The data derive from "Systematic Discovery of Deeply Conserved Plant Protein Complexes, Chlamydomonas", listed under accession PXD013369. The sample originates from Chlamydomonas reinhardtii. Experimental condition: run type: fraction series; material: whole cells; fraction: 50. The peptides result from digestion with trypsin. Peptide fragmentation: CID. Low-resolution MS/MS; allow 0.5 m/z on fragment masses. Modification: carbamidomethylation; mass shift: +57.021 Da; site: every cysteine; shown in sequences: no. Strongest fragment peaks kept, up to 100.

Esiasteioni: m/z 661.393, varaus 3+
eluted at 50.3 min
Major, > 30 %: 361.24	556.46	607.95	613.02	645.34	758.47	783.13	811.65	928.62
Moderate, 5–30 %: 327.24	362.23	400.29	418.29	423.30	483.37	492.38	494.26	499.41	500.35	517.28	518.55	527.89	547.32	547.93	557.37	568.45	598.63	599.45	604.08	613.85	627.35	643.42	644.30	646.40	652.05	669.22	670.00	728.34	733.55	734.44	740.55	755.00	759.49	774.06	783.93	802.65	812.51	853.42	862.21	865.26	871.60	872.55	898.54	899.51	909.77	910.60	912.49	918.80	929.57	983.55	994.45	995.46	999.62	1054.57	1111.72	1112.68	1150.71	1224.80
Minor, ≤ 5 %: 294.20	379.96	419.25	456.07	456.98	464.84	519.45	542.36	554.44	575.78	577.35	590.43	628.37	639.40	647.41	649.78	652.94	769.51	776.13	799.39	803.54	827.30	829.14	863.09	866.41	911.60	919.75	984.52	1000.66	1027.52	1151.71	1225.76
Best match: AALADGKATLAAGLIQVGTLK
Confidence: 99%
Competing matches: n/a
Mods: none
Matched intensity: 66%
Backbone bonds with an ion: 13 of 20
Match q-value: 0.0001
Protein's organism: Chlamydomonas reinhardtii
Precursor neutral mass: 1981.157 Da
Stretches of unproven order: A1-A4, D5-T9
What each peak is:
327.24 b4
361.24 y3
362.23 y3 13C
418.29 y4
419.25 y4 13C
492.38 b11^2
500.35 y10^2 or y5-NH3
517.28 y5
527.89 b12^2
556.46 b13^2
604.08 b14-H2O^2
613.02 b14^2
645.34 y6
646.40 y6 13C
733.55 b16^2 or y15-H2O^2
758.47 y7
759.49 y7 13C
783.13 b17^2
799.39 b9
802.65 b18-H2O^2
811.65 b18^2
862.21 b19^2
871.60 y8
909.77 b20-H2O^2
912.49 b10
918.80 b20^2
928.62 y9
929.57 y9 13C
983.55 b11
984.52 b11 13C
999.62 y10
1000.66 y10 13C
1054.57 b12
1111.72 b13
1112.68 b13 13C
1224.80 b14
1225.76 b14 13C